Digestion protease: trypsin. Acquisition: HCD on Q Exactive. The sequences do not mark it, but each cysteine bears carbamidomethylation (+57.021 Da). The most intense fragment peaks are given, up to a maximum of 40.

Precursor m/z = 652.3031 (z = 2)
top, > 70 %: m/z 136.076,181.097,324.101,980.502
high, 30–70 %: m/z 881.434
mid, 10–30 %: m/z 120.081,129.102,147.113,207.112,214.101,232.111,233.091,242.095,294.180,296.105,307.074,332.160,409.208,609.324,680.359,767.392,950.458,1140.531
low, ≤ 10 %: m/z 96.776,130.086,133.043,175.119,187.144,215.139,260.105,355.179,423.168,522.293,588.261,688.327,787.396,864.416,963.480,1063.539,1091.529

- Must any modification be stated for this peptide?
  Negative.

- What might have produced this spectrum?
  YCVNSASLDFK
How sure: very high

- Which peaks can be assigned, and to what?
  147.113  y1 +K
294.180  y2 +F
409.208  y3 +D
522.293  y4 +L
609.324  y5 +S
680.359  y6 +A
767.392  y7 +S
881.434  y8 +N
980.502  y9 +V
1140.531  y10 +C
324.101  b2 +YC
423.168  b3 +V
129.102  y1-H2O
130.086  y1-NH3
864.416  y8-NH3
963.480  y9-NH3
296.105  a2
232.111  internal CV-CO
260.105  internal CV
120.081  F immonium
133.043  C(cam) immonium
136.076  Y immonium

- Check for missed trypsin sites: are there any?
  No.